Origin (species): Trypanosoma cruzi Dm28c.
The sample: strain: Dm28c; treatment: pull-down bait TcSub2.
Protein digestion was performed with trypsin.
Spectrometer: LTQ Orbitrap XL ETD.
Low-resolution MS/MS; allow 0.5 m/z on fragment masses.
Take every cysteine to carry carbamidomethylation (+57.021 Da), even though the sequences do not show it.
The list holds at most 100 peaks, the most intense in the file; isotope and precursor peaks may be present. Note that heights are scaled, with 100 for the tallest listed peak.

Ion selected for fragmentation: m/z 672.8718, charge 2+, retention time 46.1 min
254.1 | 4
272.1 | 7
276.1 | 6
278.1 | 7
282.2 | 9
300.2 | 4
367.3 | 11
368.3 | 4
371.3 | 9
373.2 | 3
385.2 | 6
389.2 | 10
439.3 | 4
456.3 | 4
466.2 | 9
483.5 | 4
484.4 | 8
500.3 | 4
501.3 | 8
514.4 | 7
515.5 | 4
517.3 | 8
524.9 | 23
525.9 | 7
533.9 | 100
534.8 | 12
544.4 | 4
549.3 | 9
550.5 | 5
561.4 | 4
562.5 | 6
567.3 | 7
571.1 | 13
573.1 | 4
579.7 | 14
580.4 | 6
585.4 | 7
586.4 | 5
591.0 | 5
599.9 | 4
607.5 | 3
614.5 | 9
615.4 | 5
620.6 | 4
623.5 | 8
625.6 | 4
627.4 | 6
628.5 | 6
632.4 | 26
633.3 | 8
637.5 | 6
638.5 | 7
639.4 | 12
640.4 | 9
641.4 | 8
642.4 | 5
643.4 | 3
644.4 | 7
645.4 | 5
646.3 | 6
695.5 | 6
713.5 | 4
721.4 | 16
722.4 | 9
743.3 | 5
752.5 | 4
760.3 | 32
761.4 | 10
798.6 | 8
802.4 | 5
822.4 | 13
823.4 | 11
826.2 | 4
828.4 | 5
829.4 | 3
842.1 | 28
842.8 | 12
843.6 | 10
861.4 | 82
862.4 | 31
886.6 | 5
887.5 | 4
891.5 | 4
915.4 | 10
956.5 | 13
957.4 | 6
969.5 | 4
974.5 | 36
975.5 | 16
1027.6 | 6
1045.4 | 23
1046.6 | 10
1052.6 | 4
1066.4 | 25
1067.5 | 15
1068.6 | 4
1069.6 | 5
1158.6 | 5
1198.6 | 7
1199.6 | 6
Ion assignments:
a3+: 272.1
y2+: 276.1
b3-H2O+: 282.2
b3+: 300.2
b4+: 371.3
y3+: 389.2
a5+: 456.3
b5-H2O+: 466.2
b5+: 484.4
y4-NH3+: 500.3
y4+: 517.3
b6-H2O+: 567.3
y10++: 579.7
b6+: 585.4
y5+: 632.4
y5+ iso1: 633.3
b7-H2O+: 695.5
b7+: 713.5
y6-NH3+: 743.3
y6+: 760.3
y6+ iso1: 761.4
b8+: 828.4
b8+ iso1: 829.4
y7+: 861.4
y7+ iso1: 862.4
b9+: 956.5
y8+: 974.5
y8+ iso1: 975.5
y9-H2O+: 1027.6
y9+: 1045.4
y9+ iso1: 1046.6
b10-NH3+: 1052.6
b10+: 1069.6
y10+: 1158.6
b11+: 1198.6
b11+ iso1: 1199.6
Peptide matches:
1) VSLALTQDQIEK [firm]
Calculated monoisotopic mass: 1343.7296 Da; Error: -0.4 ppm; Intensity explained: 44%; Backbone bonds with an ion: 10 of 11; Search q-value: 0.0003; Neutral mass: 1343.729 Da; Order not fixed by the main ion series: V1-S2